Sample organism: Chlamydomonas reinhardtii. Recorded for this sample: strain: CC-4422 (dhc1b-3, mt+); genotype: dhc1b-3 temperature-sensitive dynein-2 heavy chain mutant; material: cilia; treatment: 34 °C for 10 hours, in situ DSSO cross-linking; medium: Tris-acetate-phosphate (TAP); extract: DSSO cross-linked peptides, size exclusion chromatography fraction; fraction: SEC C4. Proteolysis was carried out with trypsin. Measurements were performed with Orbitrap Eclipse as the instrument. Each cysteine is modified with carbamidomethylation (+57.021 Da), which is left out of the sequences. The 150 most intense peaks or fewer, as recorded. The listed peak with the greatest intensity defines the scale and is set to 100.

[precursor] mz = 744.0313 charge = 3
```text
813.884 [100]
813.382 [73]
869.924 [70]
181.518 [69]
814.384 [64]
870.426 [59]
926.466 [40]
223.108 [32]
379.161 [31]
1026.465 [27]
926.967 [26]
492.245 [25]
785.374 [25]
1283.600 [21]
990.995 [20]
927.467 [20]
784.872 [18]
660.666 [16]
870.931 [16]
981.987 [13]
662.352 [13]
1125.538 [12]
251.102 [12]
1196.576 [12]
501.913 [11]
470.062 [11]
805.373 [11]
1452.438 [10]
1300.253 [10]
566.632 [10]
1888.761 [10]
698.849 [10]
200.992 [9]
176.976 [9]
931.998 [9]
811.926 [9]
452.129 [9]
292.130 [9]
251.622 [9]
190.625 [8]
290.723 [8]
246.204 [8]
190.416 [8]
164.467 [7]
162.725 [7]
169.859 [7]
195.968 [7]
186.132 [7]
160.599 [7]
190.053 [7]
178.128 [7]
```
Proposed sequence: SYQLLGGDLSAVYDKNMEAR
Estimated confidence: 0.99
Modifications: none
Matched intensity: 71%
Bonds covered: 10 of 19
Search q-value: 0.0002
From protein: Peptidase M16 C-terminal domain-containing protein (CHLRE_16g647500v5, A0A2K3CSK6)
Residues: 406-425
Ion assignments: y8 1026.465, y9 1125.538, y10 1196.576, y11 1283.600, y12++ 698.849, y14++ 784.872, y15++ 813.382, y16++ 869.924, y17++ 926.466, y18+++ 660.666, b2 251.102, b3 379.161, b4 492.245, b6 662.352, y18-NH3++ 981.987, a2 223.108, internal YQ 292.130, y14++ iso1 785.374, y15++ iso1 813.884, y15++ iso2 814.384, y16++ iso1 870.426, y16++ iso2 870.931, y17++ iso1 926.967, y17++ iso2 927.467